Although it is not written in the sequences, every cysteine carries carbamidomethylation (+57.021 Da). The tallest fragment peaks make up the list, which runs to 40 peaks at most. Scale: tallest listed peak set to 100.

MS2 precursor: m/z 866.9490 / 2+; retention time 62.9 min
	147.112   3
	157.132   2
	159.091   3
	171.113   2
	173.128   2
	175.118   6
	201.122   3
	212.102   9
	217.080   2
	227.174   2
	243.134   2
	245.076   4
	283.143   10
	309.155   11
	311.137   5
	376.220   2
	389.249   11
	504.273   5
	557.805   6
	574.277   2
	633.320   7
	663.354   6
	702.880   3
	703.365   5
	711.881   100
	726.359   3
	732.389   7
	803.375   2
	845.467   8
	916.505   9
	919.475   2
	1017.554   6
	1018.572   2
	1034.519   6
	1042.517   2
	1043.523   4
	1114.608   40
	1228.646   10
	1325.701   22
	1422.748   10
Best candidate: FYPPNPTALVEDITR
Confidence in the match: 99%
Close rivals: none in contention
Modifications: none
Elemental formula: C80H121N19O24
Theoretical neutral mass: 1731.8832 Da
Mass error: +0.2 ppm
Matched intensity: 87%
Bonds covered: 12 of 14
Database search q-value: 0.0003
Neutral mass: 1731.883 Da
Order taken from the database: F1-Y2, I13-T14
Explained peaks:
- y1, 175.12
- PN internal, 212.10
- ED-CO internal, 217.08
- ED internal, 245.08
- a2, 283.14
- PPN internal, 309.16
- b2, 311.14
- y3, 389.25
- y4, 504.27
- y10++, 557.81
- y5, 633.32
- y12++, 663.35
- y13-H2O++, 702.88
- y13-NH3++, 703.37
- y13++, 711.88
- y6, 732.39
- y7, 845.47
- y8, 916.51
- y9, 1017.55
- y10, 1114.61
- y11, 1228.65
- y12, 1325.70
- y13, 1422.75

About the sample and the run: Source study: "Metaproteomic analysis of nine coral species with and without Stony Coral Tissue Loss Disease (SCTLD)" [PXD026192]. Conditions of this sample: organism: Dichocoenia stokesii; material: coral nubbin (tissue with skeleton). Cleaved with trypsin. Mass spectrometer used: Orbitrap Fusion Lumos.